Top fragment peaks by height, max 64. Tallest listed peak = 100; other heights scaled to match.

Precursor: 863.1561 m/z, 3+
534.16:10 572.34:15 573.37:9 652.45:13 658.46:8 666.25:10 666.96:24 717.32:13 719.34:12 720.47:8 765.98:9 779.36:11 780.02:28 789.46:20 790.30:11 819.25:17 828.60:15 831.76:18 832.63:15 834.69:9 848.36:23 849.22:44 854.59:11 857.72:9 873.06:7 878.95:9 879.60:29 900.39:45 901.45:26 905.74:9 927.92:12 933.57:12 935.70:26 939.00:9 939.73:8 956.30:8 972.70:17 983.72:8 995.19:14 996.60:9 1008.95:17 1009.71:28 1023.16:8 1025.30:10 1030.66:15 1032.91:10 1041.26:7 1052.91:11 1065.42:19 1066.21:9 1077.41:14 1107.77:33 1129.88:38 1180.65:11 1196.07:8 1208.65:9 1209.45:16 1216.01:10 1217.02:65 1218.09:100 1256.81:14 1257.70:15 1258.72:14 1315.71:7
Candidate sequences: {"[TMT6plex]-TQLFLTNQRPEIQPTTNK[TMT6plex]": "strong"}
Chemical formula: C109[13C]8H193N29[15N]2O34; Calculated mass: 2586.4535 Da; Mass error: -2.7 ppm; Share of listed intensity explained: 18%
Labelled peaks: y5 = 789.46, y7 = 1030.66, y9 = 1256.81, y15^2 = 1008.95, y16^2 = 1065.42, b3 = 572.34, b4 = 719.34, b6 = 933.57, b11^2 = 779.36, b13^2 = 900.39, b14-H2O^2 = 939.73, y5 iso1 = 790.30

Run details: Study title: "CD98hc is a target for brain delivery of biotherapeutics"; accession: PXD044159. This sample is of Homo sapiens origin. Proteins were proteolysed with trypsin. The fragmentation method was CID, and the measurements were made on Orbitrap Fusion. Fragment tolerance: 0.5 m/z.